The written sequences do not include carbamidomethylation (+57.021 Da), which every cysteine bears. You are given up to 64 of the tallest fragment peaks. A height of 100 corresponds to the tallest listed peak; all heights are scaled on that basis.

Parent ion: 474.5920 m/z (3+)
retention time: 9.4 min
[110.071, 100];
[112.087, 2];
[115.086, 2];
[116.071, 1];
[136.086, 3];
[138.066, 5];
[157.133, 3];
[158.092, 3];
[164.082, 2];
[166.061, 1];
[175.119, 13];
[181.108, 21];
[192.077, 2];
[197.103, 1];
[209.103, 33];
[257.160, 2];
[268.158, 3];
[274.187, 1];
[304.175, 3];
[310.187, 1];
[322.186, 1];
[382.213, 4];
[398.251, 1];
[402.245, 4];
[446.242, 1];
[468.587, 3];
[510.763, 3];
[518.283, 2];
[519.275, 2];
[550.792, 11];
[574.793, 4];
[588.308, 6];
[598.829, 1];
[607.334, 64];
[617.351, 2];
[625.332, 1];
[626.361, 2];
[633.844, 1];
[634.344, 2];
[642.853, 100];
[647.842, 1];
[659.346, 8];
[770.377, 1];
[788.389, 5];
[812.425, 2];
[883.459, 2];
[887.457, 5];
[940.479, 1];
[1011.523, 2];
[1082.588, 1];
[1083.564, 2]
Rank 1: HALGRVEAGEQVR
Confidence: very strong, 99%
Could also be: nothing close
Molecular formula: C59H100N22O19; Monoisotopic mass: 1420.7535 Da; Mass error: +0.5 ppm; Matched intensity: 91%; Order not fixed by the main ion series: G4-R5
Ions assigned: {"110.07": "Imm-H", "112.09": "Imm-R-NH3", "158.09": "y1-NH3", "175.12": "y1", "181.11": "a2", "209.10": "b2", "257.16": "y2-NH3", "268.16": "b5++", "274.19": "y2", "304.18": "b3-H2O", "322.19": "b3", "382.21": "b7++", "398.25": "internal-ALGR", "402.25": "y3", "446.24": "b9++", "468.59": "parent-H2O+++", "510.76": "b10++", "518.28": "b5-NH3", "550.79": "y10++", "574.79": "b11++", "588.31": "y5", "607.33": "y11++", "617.35": "b6-NH3", "633.84": "y12-H2O++", "634.34": "y12-NH3++", "642.85": "y12++", "659.35": "y6", "770.38": "y7-H2O", "788.39": "y7", "887.46": "y8"}

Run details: The sample material stems from Homo sapiens. Synthetic kallikrein peptides and digested biological samples (seminal plasma, sweat) analysed on Q Exactive Plus; KLK4 immunoenrichment of seminal plasma. The proteins underwent trypsin digestion. Fragmented by HCD.